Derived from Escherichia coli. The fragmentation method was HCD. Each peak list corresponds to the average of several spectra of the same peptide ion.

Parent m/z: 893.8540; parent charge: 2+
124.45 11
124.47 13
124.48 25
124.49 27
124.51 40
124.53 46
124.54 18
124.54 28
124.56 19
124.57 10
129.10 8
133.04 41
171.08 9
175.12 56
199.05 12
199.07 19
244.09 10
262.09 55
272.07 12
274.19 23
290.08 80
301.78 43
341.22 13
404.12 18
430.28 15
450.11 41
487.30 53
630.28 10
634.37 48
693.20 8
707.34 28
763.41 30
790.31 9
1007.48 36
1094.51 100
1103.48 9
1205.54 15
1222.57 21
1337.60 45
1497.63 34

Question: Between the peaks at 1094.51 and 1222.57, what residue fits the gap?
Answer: Gap of 128.06 observed, consistent with residue mass 128.06 for glutamine (Q).

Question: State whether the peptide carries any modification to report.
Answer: Yes, specifically carbamidomethylation on C1, carbamidomethylation on C3 and deamidation on N4.

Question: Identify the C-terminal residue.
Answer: Arginine, written R.

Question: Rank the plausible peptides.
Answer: {"C(cam)EC(cam)N(deam)QSDEEFGGVVR": "99%"}

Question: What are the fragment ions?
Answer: y1 at 175.12, y2 at 274.19, y4 at 430.28, y5 at 487.30, y6 at 634.37, y7 at 763.41, y9 at 1007.48, y10 at 1094.51, y11 at 1222.57, y12 at 1337.60, y13 at 1497.63, b2 at 290.08, b3 at 450.11, b5 at 693.20, y11-17 at 1205.54, b2-18 at 272.07, a1 at 133.04, a2 at 262.09, internal N(deam)Q at 244.09, internal C(cam)N(deam)Q at 404.12

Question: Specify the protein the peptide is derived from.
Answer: Anthranilate synthase component 1 (trpE, P00895), residues 236 to 250.

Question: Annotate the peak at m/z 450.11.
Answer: The ion observed at m/z 450.11 is b3. It represents the first 3 residues (CEC), charge 1+.

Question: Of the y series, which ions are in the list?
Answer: y1, y2, y4, y5, y6, y7, y9, y10, y11, y12 and y13.